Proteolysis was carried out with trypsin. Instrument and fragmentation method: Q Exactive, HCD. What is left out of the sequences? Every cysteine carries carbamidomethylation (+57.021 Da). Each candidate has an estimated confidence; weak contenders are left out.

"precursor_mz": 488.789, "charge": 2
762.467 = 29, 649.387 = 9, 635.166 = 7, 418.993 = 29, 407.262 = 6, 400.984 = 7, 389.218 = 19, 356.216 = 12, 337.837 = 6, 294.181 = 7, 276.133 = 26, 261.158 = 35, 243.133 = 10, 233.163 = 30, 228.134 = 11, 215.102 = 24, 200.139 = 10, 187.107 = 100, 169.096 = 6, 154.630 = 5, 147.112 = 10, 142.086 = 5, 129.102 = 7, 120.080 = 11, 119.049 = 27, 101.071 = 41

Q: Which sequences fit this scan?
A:
1) DVIELLFK [firm]

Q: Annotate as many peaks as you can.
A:
- immonium F, 120.080
- y1-18, 129.102
- y1, 147.112
- a2, 187.107
- b2, 215.102
- int(LF-28), 233.163
- int(IE), 243.133
- int(LF), 261.158
- y2, 294.181
- int(IEL), 356.216
- y3, 407.262
- y5, 649.387
- y6, 762.467